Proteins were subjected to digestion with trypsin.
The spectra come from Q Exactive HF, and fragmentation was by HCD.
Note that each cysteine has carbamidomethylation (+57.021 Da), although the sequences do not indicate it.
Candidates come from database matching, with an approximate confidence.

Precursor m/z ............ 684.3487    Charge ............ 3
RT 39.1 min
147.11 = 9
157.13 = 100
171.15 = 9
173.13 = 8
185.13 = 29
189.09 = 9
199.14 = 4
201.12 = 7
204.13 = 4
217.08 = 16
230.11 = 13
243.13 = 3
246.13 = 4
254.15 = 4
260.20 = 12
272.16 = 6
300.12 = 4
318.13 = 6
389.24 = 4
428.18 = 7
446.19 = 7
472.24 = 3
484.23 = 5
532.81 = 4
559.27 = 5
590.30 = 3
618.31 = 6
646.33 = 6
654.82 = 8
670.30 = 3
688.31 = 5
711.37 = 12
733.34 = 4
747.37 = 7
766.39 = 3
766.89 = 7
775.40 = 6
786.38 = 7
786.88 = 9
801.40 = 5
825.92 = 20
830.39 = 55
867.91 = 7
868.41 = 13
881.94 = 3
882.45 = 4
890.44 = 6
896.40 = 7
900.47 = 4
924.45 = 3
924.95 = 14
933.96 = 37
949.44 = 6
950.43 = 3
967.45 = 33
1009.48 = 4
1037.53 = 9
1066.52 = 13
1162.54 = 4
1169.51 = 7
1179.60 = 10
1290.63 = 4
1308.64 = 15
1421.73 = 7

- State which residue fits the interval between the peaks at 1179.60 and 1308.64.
  The spacing comes out at 129.04. That corresponds to glutamate (E), residue mass 129.04.

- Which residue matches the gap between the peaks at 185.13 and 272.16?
  The distance between the peaks is 87.03, which fits the residue mass of serine (S), 87.03.

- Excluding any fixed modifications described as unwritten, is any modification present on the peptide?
  Nope.

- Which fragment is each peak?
  y1+ +K (147.11), y2+ +L (260.20), y3+ +E (389.24), y5+ +ND (618.31), y6+ +D (733.34), y7+ +P (830.39), y8+ +H (967.45), y8++ (484.23), y9+ +V (1066.52), y10+ +L (1179.60), y10++ (590.30), y11+ +E (1308.64), y11++ (654.82), y12+ +I (1421.73), y12++ (711.37), y13++ +Q (775.40), y14++ +T (825.92), y15++ +E (890.44), y16++ +S (933.96), b2+ +AI (185.13), b3+ +S (272.16), y8-H2O+ (949.44), y8-NH3+ (950.43), y11-H2O+ (1290.63), y13-H2O++ (766.39), y13-NH3++ (766.89), y15-NH3++ (881.94), y16-H2O++ (924.95), b3-H2O+ (254.15), a2+ (157.13), internal IS-CO (173.13), internal SE-CO (189.09), internal IS (201.12), internal SE (217.08), internal TQ (230.11), internal IE (243.13), internal SET-H2O (300.12), internal SET (318.13), internal SETQ (446.19), internal ETQI (472.24)

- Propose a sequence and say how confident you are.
  AISETQIELVHPDNDELK
Chance of being right: 99%